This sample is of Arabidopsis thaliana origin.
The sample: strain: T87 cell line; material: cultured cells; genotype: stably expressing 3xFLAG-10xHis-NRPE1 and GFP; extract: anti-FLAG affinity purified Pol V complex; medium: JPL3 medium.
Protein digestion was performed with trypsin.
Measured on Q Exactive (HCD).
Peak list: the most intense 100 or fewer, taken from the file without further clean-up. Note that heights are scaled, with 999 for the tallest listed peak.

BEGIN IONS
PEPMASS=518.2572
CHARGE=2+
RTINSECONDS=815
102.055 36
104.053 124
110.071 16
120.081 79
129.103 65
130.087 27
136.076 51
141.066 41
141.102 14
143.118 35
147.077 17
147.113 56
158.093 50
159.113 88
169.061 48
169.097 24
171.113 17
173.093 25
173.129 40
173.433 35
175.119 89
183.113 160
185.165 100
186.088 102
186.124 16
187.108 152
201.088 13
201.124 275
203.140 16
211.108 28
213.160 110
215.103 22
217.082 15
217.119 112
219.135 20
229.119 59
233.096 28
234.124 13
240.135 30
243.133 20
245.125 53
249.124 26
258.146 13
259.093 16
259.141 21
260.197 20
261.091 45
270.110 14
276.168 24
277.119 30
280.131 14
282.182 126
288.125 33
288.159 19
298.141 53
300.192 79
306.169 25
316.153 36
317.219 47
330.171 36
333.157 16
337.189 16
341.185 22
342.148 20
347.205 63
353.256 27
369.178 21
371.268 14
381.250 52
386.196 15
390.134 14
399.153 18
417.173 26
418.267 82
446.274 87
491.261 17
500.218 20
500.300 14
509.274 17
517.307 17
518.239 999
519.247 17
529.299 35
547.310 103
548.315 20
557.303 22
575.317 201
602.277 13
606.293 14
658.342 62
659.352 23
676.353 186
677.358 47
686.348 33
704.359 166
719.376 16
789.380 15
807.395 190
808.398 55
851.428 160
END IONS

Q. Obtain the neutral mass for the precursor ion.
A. Computed: 1034.500 Da. Method: (m/z − 1.00728) × 2.

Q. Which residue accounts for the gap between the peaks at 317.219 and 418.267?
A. The gap is 101.048, which matches threonine (T), residue mass 101.048.

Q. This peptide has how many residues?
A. Its length is 9 residues.

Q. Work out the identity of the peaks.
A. 102.055 [a1] | 104.053 [M immonium] | 129.103 [y1-H2O] | 130.087 [y1-NH3] | 147.113 [y1] | 201.124 [a2] | 211.108 [b2-H2O] | 229.119 [b2] | 260.197 [y2] | 300.192 [y3-NH3] | 317.219 [y3] | 342.148 [b3-H2O] | 390.134 [internal MEE] | 418.267 [y4] | 529.299 [y5-H2O] | 547.310 [y5] | 548.315 [y5 iso1] | 658.342 [y6-H2O] | 659.352 [y6-H2O iso1] | 676.353 [y6] | 677.358 [y6 iso1] | 789.380 [y7-H2O] | 807.395 [y7] | 808.398 [y7 iso1]

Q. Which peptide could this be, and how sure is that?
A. EVMEETGLK
Estimated probability: 0.99
Another precursor seems to contribute: ANFEEVATR [z=2] - 175.119 [y1] | 186.088 [b2] | 276.168 [y2] | 333.157 [b3] | 347.205 [y3] | 446.274 [y4] | 575.317 [y5] | 704.359 [y6] | 851.428 [y7]